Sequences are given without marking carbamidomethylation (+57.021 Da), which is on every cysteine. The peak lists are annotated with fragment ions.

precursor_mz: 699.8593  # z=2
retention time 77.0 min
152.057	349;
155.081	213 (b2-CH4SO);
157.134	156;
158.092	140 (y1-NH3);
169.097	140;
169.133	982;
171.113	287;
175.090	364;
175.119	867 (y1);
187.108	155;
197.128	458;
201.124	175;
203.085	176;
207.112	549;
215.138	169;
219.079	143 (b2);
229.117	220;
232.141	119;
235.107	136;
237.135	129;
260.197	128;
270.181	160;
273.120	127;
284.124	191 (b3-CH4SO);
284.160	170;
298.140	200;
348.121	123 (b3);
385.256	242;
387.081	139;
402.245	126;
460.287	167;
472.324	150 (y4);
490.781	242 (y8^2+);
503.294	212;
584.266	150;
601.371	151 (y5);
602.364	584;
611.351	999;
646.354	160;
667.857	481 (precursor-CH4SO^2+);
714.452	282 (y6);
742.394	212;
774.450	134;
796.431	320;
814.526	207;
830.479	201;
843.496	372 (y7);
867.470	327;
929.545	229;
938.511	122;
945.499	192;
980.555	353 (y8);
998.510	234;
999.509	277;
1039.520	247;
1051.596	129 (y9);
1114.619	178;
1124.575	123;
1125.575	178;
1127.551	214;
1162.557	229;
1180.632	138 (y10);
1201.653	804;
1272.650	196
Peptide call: AM[Oxidation]EAHEIEALIR
How sure: 90%
Modified residues: oxidation on M2; Elemental formula: C59H99N17O20S; Calculated monoisotopic mass: 1397.6973 Da; Error: +4.8 ppm; Matched intensity: 24%; Bonds covered: 8 of 11; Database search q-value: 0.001; Neutral mass: 1397.704 Da; Residues whose order the peaks leave open: A1-M2, A9-I11
Probably co-isolated: SFGCDEVVTGIGR, charge 2, m/z 698.83; its peaks: 232.14 y2; 235.11 b2; 402.25 y4; 503.29 y5; 602.36 y6; 830.48 y8; 945.50 y9; 1162.56 y11

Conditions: Species in the dataset: Alteromonas macleodii and Ruegeria pomeroyi DSS-3. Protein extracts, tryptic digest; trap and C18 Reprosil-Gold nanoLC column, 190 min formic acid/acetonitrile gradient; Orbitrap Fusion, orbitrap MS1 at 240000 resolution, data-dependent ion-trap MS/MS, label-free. Sample details: strain: DSS-3; material: cells; medium: glucose + acetate. The peptides come from proteins digested with trypsin. MS/MS acquired on Orbitrap Fusion.